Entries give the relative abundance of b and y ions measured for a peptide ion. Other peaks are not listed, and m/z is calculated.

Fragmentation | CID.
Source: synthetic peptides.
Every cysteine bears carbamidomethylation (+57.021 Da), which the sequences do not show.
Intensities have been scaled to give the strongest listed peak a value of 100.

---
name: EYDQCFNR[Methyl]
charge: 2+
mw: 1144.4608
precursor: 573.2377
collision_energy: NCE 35
mass: [189.135, 293.113, 303.178, 305.642, 369.671, 408.140, 427.185, 450.246, 536.199, 610.277, 696.229, 738.335, 843.298, 853.362, 957.341, 1016.425]
height: [41, 9, 68, 3, 18, 15, 56, 96, 20, 100, 8, 19, 12, 36, 11, 2]
assignment: ["y1", "b2", "y2", "y4++", "y5++", "b3", "y6++", "y3", "b4", "y4", "b5", "y5", "b6", "y6", "b7", "y7"]

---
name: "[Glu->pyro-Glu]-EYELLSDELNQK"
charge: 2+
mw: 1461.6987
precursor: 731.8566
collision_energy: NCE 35
mass: [275.171, 389.214, 404.145, 502.298, 517.229, 530.288, 594.809, 630.313, 631.341, 717.345, 746.368, 832.372, 833.400, 946.484, 961.415, 1059.568, 1074.499, 1188.542, 1316.600]
height: [6, 29, 13, 8, 52, 6, 5, 57, 24, 17, 22, 2, 100, 27, 13, 4, 29, 3, 5]
assignment: ["y2", "y3", "b3", "y4", "b4", "y9++", "y10++", "b5", "y5", "b6", "y6", "b7", "y7", "y8", "b8", "y9", "b9", "b10", "b11"]

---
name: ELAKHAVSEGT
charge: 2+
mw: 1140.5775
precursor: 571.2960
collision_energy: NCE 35
mass: [177.087, 243.134, 290.166, 306.130, 314.171, 325.685, 375.219, 393.162, 418.735, 442.266, 450.233, 483.256, 492.230, 506.775, 511.767, 563.267, 579.325, 650.362, 700.326, 749.430, 828.421, 836.462, 899.458, 965.505, 1022.527]
height: [4, 7, 2, 5, 3, 1, 45, 35, 5, 8, 36, 44, 11, 24, 100, 14, 2, 18, 16, 88, 11, 16, 24, 6, 3]
assignment: ["y2", "b2", "b5++", "y3", "b3", "b6++", "b7++", "y4", "b8++", "b4", "y9++", "b9++", "y5", "y10++", "b10++", "y6", "b5", "b6", "y7", "b7", "y8", "b8", "y9", "b9", "b10"]